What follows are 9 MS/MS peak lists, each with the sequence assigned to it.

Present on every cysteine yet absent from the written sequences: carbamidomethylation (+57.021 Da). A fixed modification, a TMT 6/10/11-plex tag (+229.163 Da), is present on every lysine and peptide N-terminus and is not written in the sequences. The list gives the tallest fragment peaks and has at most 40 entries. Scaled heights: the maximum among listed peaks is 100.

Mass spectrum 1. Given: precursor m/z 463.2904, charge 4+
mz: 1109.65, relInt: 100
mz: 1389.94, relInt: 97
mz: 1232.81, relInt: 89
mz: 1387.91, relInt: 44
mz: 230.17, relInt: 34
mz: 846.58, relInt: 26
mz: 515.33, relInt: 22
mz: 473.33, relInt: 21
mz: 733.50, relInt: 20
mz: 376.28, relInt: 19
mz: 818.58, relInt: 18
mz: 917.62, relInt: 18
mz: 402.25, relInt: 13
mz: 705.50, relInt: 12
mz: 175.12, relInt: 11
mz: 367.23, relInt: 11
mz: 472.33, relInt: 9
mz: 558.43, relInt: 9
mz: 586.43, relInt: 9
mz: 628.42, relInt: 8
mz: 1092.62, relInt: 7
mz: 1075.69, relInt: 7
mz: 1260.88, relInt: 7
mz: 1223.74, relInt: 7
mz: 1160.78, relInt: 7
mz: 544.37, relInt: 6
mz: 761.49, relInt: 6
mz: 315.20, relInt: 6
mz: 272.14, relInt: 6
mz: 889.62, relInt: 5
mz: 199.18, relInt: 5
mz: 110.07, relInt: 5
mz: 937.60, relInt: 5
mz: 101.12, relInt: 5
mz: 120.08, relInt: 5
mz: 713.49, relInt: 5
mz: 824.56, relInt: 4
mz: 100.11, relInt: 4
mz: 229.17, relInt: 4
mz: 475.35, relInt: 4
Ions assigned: 175.12 -> y1 +R, 402.25 -> y3 +LN, 515.33 -> y4 +L, 628.42 -> y5 +L, 367.23 -> b1 +H, 937.60 -> b4 +VKN, 1109.65 -> b6 +GD, 272.14 -> y2-17, 1092.62 -> b6-17, 110.07 -> imm. H, 230.17 -> intact tag
Possible identities: {"HVKNGDILLLNR": "99%"}
PTMs: only the fixed ones | Molecular formula: C77[13C]8H146N22[15N]2O21 | Error: +1.2 ppm | Bonds covered: 7 of 11 | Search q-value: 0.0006 | Organism: Homo sapiens

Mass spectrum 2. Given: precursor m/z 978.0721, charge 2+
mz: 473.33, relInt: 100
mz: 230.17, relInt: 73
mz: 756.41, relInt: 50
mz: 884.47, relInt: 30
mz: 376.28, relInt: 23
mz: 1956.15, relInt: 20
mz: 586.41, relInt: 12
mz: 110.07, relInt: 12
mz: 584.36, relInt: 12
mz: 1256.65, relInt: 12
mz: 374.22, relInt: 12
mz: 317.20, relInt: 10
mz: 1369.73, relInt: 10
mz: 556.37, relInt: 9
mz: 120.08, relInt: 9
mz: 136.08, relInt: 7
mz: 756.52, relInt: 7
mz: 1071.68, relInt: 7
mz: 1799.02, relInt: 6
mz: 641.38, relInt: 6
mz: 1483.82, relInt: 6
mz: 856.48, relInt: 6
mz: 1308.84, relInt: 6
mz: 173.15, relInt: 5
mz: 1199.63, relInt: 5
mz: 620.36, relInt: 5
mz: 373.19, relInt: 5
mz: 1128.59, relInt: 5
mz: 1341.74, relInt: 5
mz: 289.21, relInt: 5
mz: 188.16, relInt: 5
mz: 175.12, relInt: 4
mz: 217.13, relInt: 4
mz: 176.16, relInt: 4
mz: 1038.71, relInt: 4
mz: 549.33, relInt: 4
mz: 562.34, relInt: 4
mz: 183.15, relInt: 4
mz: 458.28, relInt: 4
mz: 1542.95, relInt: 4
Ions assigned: 376.28 -> y1 +K, 473.33 -> y2 +P, 586.41 -> y3 +L, 756.52 -> y5 +GL, 1071.68 -> y8 +PFA, 317.20 -> b1 +S, 374.22 -> b2 +G, 584.36 -> b4 +PL, 641.38 -> b5 +G, 756.41 -> b6 +D, 884.47 -> b7 +Q, 1128.59 -> b9 +PF, 1199.63 -> b10 +A, 1256.65 -> b11 +G, 1369.73 -> b12 +L, 289.21 -> a1, 556.37 -> a4, 856.48 -> a7, 1341.74 -> a12, 373.19 -> int(QPF), 120.08 -> imm. F, 230.17 -> intact tag
Possible identities: {"SGPLGDQPFAGLLPK": "99%"}
PTMs: only the fixed ones | Molecular formula: C85[13C]8H149N19[15N]2O24 | Error: +0.2 ppm | Bonds covered: 12 of 14 | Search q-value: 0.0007 | Organism: Homo sapiens

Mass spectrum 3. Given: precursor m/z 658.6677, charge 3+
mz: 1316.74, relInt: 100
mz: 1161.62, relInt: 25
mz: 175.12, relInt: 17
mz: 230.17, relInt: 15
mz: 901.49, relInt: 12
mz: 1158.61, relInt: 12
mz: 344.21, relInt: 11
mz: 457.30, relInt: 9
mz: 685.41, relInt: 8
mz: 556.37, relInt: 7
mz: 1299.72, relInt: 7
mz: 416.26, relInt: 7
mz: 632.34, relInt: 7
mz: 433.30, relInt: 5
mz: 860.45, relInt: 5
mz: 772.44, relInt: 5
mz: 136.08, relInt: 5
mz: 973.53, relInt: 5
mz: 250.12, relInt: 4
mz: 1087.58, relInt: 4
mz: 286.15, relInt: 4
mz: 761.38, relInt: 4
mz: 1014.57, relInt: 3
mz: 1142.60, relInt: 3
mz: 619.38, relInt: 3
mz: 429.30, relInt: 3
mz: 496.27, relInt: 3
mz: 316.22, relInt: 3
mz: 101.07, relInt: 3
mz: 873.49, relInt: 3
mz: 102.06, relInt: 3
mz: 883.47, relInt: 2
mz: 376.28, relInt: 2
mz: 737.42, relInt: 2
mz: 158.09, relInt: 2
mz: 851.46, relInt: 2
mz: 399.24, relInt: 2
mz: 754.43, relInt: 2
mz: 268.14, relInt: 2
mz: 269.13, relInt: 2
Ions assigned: 175.12 -> y1 +R, 496.27 -> b2 +EH, 737.42 -> b4 +LQ, 851.46 -> b5 +N, 158.09 -> y1-17, 101.07 -> imm. Q, 102.06 -> imm. E, 230.17 -> intact tag
Possible identities: {"EHLQNLENSAFTADR": "90%"}
PTMs: only the fixed ones | Molecular formula: C81[13C]4H133N24[15N]O29 | Error: +0.4 ppm | Bonds covered: 4 of 14 | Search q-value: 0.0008 | Organism: Homo sapiens

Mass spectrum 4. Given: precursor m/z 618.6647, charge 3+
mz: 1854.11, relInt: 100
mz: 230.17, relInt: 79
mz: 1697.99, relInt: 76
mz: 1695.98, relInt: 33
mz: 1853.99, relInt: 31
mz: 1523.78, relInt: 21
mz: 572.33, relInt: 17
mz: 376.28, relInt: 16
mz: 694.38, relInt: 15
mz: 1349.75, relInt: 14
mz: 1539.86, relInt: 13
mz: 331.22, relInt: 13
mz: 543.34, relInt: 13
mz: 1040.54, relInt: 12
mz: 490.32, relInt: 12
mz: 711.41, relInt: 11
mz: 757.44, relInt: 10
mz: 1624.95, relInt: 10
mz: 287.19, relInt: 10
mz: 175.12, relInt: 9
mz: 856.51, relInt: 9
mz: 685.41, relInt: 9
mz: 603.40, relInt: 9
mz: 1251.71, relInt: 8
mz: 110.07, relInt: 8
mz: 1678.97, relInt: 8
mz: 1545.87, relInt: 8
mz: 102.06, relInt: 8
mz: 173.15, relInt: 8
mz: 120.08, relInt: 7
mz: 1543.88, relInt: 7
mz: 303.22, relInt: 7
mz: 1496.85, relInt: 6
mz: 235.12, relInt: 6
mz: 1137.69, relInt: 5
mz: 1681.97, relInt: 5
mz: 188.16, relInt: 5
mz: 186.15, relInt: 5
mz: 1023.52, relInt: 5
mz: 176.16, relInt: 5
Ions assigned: 175.12 -> y1 +R, 711.41 -> y5, 1040.54 -> y9, 1523.78 -> y14, 331.22 -> b1 +T, 572.33 -> b4 +PGS, 685.41 -> b5 +L, 694.38 -> y5-17, 1023.52 -> y9-17, 303.22 -> a1, 1853.99 -> parent, 102.06 -> imm. E, 230.17 -> intact tag
Possible identities: {"TPGSLEGGSQPWRPR": "90%"}
PTMs: only the fixed ones | Molecular formula: C78[13C]4H129N24[15N]O24 | Error: -1.3 ppm | Bonds covered: 6 of 14 | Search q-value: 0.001 | Organism: Homo sapiens

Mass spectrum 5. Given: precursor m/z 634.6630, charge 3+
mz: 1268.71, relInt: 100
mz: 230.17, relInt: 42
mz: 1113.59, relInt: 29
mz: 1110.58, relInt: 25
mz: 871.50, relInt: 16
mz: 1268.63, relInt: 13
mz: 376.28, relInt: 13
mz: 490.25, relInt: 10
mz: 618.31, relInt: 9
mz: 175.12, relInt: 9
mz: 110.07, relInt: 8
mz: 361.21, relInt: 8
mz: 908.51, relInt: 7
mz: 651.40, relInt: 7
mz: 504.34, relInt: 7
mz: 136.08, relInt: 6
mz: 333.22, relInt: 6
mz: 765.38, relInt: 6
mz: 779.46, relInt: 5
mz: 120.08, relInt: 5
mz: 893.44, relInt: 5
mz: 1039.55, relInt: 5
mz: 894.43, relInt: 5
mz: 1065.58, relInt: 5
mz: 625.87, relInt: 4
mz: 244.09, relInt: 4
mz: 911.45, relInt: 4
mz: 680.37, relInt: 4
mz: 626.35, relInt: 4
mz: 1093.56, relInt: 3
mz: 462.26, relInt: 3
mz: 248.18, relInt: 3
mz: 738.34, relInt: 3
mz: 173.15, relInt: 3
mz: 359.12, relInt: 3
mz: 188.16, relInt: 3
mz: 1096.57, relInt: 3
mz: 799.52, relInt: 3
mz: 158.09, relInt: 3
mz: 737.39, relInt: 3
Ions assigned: 175.12 -> y1 +R, 738.34 -> y6, 894.43 -> y8 +GV, 871.50 -> b5, 1065.58 -> b7 +HG, 158.09 -> y1-17, 110.07 -> imm. H, 120.08 -> imm. F, 230.17 -> intact tag
Possible identities: {"RLWADHGVQACFGR": "90%"}
PTMs: only the fixed ones | Molecular formula: C81[13C]4H129N26[15N]O21S | Error: -0.5 ppm | Bonds covered: 5 of 13 | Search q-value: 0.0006 | Organism: Homo sapiens

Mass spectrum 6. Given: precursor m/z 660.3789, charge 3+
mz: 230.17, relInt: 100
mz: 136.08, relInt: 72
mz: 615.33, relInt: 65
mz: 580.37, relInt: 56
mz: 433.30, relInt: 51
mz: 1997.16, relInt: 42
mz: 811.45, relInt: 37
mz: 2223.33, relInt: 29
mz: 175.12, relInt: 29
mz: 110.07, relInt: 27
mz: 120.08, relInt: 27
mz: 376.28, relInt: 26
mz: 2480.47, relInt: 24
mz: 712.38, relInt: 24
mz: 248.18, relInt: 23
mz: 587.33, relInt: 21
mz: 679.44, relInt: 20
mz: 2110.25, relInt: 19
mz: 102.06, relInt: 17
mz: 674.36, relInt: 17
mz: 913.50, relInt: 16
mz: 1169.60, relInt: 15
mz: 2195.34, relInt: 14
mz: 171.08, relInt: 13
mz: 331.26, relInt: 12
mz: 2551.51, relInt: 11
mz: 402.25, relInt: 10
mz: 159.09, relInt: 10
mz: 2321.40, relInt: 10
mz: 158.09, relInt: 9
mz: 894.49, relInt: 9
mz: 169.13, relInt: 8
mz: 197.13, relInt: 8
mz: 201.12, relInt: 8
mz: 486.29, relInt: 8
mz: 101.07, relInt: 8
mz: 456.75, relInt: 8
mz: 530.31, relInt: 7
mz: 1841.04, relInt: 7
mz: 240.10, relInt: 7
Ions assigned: 376.28 -> y1 +K, 433.30 -> y2 +G, 580.37 -> y3 +F, 679.44 -> y4 +V, 486.29 -> b2 +QQ, 615.33 -> b3 +E, 712.38 -> b4 +P, 811.45 -> b5 +V, 894.49 -> b6-18, 1169.60 -> b9-18, 101.07 -> imm. Q, 102.06 -> imm. E, 120.08 -> imm. F, 230.17 -> intact tag
Possible identities: {"QQEPVTSTSLVFGK": "99%"}
PTMs: only the fixed ones | Molecular formula: C83[13C]8H149N19[15N]2O27 | Error: +0.4 ppm | Bonds covered: 8 of 13 | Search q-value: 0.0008 | Organism: Homo sapiens

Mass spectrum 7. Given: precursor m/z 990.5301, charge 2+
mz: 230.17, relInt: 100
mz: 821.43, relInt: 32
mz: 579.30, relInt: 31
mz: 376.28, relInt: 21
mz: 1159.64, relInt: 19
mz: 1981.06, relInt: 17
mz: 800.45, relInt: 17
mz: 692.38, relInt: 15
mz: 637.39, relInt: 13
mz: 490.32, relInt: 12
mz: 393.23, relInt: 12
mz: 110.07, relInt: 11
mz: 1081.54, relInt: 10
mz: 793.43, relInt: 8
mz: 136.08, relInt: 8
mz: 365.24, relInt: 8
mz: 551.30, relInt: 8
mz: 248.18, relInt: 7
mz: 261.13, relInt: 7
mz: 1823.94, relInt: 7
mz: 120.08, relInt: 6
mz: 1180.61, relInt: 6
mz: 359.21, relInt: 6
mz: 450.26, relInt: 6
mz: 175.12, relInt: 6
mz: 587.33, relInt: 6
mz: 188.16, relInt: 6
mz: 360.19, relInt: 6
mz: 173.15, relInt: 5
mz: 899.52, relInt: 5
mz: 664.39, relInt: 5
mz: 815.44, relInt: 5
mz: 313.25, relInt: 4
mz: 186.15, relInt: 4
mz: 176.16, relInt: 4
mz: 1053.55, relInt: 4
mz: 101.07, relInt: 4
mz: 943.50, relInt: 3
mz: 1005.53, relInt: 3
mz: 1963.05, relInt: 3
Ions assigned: 376.28 -> y1 +K, 490.32 -> y2 +N, 637.39 -> y3 +F, 800.45 -> y4 +Y, 899.52 -> y5 +V, 1159.64 -> y7 +PY, 393.23 -> b1 +Y, 450.26 -> b2 +G, 579.30 -> b3 +E, 692.38 -> b4 +L, 821.43 -> b5 +E, 1081.54 -> b7 +PY, 1180.61 -> b8 +V, 365.24 -> a1, 551.30 -> a3, 664.39 -> a4, 793.43 -> a5, 1053.55 -> a7, 261.13 -> int(PY), 360.19 -> int(PYV), 120.08 -> imm. F, 136.08 -> imm. Y, 230.17 -> intact tag
Possible identities: {"YGELEPYVYFNK": "99%"}
PTMs: only the fixed ones | Molecular formula: C90[13C]8H140N16[15N]2O25 | Error: +0.5 ppm | Bonds covered: 10 of 11 | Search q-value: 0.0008 | Organism: Homo sapiens

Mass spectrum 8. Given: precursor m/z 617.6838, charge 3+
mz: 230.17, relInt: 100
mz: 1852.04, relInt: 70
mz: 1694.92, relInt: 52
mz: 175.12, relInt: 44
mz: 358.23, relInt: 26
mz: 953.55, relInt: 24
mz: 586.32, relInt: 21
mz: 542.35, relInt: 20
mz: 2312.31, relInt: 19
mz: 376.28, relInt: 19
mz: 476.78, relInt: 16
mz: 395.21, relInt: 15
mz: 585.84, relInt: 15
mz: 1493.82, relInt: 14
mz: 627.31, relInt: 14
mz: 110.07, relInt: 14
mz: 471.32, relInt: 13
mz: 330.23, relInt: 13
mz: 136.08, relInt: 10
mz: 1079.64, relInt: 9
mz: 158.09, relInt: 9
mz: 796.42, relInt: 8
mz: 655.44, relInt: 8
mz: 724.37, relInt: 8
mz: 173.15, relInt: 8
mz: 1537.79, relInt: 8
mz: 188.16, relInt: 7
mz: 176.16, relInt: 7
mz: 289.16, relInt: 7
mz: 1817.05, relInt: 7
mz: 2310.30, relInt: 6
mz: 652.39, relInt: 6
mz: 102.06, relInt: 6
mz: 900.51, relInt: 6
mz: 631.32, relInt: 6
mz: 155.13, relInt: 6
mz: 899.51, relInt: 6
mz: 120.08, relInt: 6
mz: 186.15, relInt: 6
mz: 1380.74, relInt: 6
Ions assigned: 175.12 -> y1 +R, 395.21 -> y3 +GY, 476.78 -> y6^2 +AKE, 1380.74 -> y10, 1493.82 -> y11 +L, 358.23 -> b1 +Q, 471.32 -> b2 +L, 542.35 -> b3 +A, 655.44 -> b4 +L, 899.51 -> b6 +ED, 158.09 -> y1-17, 330.23 -> a1, 102.06 -> imm. E, 136.08 -> imm. Y, 230.17 -> intact tag, 900.51 -> b6+i
Possible identities: {"QLALEDAKEGYR": "99%"}
PTMs: only the fixed ones | Molecular formula: C76[13C]8H137N19[15N]2O25 | Error: -0.4 ppm | Bonds covered: 7 of 11 | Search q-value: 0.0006 | Organism: Homo sapiens

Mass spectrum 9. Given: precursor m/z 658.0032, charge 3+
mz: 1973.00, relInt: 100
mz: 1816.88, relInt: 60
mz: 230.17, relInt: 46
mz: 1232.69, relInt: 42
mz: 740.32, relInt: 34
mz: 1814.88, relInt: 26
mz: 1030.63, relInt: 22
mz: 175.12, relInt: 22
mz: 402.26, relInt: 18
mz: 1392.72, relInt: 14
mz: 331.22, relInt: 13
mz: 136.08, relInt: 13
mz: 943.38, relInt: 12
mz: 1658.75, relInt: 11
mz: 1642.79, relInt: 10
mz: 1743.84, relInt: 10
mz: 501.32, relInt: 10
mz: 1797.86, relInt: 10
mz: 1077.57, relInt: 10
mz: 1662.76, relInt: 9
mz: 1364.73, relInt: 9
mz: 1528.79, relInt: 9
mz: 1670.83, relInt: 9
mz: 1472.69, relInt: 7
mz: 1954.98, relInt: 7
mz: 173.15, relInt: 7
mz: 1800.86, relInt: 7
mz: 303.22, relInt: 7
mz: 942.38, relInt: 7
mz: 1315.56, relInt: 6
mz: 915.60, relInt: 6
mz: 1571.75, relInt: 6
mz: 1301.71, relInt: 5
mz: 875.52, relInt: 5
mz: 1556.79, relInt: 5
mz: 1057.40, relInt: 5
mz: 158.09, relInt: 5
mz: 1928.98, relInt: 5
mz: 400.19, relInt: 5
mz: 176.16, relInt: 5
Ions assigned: 175.12 -> y1 +R, 740.32 -> y5, 942.38 -> y7 +SD, 1057.40 -> y8 +D, 331.22 -> b1 +T, 402.26 -> b2 +A, 501.32 -> b3 +V, 915.60 -> b5 +GK, 1030.63 -> b6 +D, 1232.69 -> b8 +SD, 1392.72 -> b9 +C, 158.09 -> y1-17, 400.19 -> y3-17, 303.22 -> a1, 1364.73 -> a9, 136.08 -> imm. Y, 230.17 -> intact tag
Possible identities: {"TAVGKDSDCYNQR": "99%"}
PTMs: only the fixed ones | Molecular formula: C76[13C]8H136N22[15N]2O28S | Error: -0.4 ppm | Bonds covered: 8 of 12 | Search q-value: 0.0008 | Organism: Homo sapiens

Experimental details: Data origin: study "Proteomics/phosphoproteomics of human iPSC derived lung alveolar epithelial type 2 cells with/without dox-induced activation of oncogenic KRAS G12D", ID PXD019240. The sample derives from Homo sapiens. For digestion, trypsin was used. Tandem mass spectra were obtained on Q Exactive HF-X. Fragments with a clear isotope pattern were recalculated as singly charged ions.